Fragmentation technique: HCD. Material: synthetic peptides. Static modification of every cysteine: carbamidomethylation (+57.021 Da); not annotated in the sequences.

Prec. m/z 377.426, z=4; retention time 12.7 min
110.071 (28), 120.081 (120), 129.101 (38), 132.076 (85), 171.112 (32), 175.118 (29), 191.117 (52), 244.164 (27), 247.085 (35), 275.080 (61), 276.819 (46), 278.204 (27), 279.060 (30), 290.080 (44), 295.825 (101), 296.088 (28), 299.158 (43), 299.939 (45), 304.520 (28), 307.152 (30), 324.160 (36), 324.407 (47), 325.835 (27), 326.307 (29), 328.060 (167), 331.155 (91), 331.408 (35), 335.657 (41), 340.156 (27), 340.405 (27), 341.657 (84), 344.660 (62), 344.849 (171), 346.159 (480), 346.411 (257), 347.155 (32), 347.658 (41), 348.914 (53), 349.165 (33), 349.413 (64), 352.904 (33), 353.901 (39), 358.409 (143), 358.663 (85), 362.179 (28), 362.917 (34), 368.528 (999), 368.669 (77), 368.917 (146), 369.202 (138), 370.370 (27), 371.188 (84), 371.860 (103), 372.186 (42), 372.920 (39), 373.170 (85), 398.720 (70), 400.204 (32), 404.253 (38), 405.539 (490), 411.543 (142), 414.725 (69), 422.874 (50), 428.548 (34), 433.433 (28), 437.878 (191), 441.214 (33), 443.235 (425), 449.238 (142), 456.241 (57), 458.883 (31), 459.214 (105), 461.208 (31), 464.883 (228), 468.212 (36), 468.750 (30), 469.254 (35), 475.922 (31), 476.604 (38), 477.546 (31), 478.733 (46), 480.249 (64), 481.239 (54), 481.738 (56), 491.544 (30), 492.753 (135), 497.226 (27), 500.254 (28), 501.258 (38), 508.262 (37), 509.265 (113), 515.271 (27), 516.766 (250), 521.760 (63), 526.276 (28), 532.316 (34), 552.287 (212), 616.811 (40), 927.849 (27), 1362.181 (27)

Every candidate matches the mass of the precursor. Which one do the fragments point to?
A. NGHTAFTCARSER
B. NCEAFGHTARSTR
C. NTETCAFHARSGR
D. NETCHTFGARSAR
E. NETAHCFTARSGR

B (NCEAFGHTARSTR).

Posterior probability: 98%
Ions assigned: 368.528 -> y10+++, 443.235 -> y8++, 516.766 -> y9++, 464.883 -> y12+++, 552.287 -> y10++, 344.849 -> y9+++, 411.543 -> y11+++, 120.081 -> imm F, 295.825 -> y8+++, 373.170 -> prec-NH3++++, 414.725 -> y7++, 275.080 -> b2, 348.914 -> y12++++, 276.819 -> y7+++, 616.811 -> y11++, 372.920 -> prec-H2O++++, 508.262 -> y9-NH3++, 247.085 -> a2, 349.165 -> y12++++ 13C, 175.118 -> y1, 110.071 -> imm H